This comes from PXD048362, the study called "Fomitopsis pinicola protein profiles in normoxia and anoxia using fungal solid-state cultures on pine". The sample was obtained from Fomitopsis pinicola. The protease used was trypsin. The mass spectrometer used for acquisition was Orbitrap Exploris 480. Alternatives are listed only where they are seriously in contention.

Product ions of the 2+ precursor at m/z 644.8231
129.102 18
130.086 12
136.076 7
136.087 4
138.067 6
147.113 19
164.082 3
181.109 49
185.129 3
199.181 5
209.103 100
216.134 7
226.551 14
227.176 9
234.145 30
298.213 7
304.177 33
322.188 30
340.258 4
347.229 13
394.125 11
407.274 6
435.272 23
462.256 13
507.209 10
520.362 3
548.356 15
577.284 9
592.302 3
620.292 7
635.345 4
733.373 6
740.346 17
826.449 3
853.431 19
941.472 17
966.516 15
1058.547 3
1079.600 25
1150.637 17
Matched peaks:
  1058.547 y9
Top hit: TEGLENDLIER [possible]
Probably mixed in: HALIIYDDLSK, charge 2, m/z 644.35; its peaks: y1 147.113, b2 209.103, y2 234.145, b3 322.188, y3 347.229, b4 435.272, y4 462.256, b5 548.356, y5 577.284, y6 740.346, b7 826.449, y7 853.431, b8 941.472, y8 966.516, y9 1079.600, y10 1150.637